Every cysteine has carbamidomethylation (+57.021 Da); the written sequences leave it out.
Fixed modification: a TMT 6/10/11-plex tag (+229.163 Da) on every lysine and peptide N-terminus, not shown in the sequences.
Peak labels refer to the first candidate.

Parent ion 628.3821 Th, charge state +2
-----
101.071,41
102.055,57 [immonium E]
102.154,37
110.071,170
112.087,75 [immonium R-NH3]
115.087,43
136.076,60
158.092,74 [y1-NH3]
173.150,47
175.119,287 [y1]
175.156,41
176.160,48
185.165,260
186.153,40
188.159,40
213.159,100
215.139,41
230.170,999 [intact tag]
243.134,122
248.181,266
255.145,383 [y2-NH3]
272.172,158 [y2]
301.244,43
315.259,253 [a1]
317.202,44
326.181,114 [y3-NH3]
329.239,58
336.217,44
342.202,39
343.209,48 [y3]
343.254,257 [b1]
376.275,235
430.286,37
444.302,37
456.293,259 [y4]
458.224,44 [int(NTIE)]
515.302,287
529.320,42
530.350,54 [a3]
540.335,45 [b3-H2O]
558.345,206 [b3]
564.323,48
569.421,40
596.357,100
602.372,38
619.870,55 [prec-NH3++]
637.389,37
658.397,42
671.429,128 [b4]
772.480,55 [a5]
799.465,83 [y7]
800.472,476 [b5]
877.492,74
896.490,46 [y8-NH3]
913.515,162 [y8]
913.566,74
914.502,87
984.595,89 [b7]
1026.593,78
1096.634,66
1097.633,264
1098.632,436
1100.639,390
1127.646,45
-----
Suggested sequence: INTIEIAPR
Probability correct: 0.99
Also possible: none
Formula: C53[13C]4H99N14[15N]O16
Theoretical neutral mass: 1254.7499 Da
Intensity explained: 52%
Taxon: Rattus norvegicus
Order not fixed by the main ion series: none

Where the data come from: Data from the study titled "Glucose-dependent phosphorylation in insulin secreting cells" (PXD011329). Organism(s): Rattus norvegicus. The study asks how glucose stimulation changes protein phosphorylation and kinase activity over time in insulin-secreting rat beta-cells. INS-1E cells were exposed to high glucose (16.7 mM) or kept at low glucose (2.5 mM) for 5, 30 and 60 min. Samples were TMT10plex-multiplexed, so each run holds several conditions, and both phospho-enriched and non-enriched fractions were analysed. Conditions of this sample: strain: INS-1E; material: cell lysate; medium: Krebs-Ringer bicarbonate HEPES buffer; multiplexed conditions: high glucose 16.7 mM and low glucose 2.5 mM at 5, 30 and 60 min. Protein digestion was performed with trypsin. Data acquired on LTQ Orbitrap Elite.